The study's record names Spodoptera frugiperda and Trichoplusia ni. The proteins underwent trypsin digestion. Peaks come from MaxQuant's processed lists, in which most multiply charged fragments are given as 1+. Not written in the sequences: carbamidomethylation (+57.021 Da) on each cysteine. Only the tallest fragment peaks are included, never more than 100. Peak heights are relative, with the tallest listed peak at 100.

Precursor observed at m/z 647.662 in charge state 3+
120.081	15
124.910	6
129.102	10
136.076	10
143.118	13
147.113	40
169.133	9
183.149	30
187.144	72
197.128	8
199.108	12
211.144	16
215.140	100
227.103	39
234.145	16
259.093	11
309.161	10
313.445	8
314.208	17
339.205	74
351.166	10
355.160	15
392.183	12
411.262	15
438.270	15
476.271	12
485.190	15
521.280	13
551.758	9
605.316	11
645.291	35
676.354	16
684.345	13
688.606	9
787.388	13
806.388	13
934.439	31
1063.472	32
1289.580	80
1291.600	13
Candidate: TLVPIQPEEEEAEEISK - 0.99
Chemical formula: C84H137N19O33; Monoisotopic mass: 1939.9626 Da; Cleavages seen: 11 of 16; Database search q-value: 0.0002; Residues the ladder does not order: T1-L2, I5-Q6, P7-E8, E14-I15
Ion assignments:
y1-H2O: 129.102
y1: 147.113
int PI-CO: 183.149
a2: 187.144
b2-H2O: 197.128
int PE-CO: 199.108
int PI: 211.144
b2: 215.140
int PE: 227.103
y2: 234.145
int EE: 259.093
b3: 314.208
int PIQ: 339.205
int QPE: 355.160
b4: 411.262
int VPIQ: 438.270
y4: 476.271
int PEEE: 485.190
y5: 605.316
y11++: 645.291
y6: 676.354
y7-H2O: 787.388
y8: 934.439
y9: 1063.472
y11: 1289.580